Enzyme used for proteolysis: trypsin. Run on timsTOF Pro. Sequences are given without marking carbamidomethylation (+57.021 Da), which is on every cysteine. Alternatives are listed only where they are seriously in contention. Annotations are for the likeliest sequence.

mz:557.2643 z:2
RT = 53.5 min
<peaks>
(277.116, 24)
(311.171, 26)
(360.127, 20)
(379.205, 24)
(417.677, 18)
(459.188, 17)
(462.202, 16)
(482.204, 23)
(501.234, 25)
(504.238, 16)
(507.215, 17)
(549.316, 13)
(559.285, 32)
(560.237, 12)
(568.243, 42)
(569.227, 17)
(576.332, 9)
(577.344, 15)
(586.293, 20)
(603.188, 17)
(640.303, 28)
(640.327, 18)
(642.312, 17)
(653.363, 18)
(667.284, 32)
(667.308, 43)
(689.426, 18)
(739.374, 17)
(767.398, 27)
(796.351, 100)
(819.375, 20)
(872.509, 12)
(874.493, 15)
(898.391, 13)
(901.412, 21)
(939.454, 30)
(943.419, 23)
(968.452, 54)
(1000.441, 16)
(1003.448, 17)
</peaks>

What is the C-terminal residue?
R, that is, arginine.

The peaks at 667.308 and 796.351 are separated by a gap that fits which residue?
The observed gap, 129.043, agrees with the residue mass of glutamate (E), 129.043.

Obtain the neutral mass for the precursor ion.
Using (m/z − 1.00728) × 2, the mass is 1112.514 Da.

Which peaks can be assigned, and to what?
568.243 [y4]; 667.308 [y5]; 796.351 [y6]; 943.419 [y7]; 1000.441 [y8]

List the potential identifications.
LGFEVDYDR 99%

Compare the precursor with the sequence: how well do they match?
Theoretical m/z = 557.2642, thus error = +0.2 ppm.

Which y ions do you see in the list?
y4, y5, y6, y7 and y8.

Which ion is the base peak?
The peak at m/z 796.351 is the ion y6, which here means the last 6 residues (EVDYDR), charge 1+.

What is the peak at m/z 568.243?
The peak at m/z 568.243 is the ion y4, which here means the last 4 residues (DYDR), charge 1+.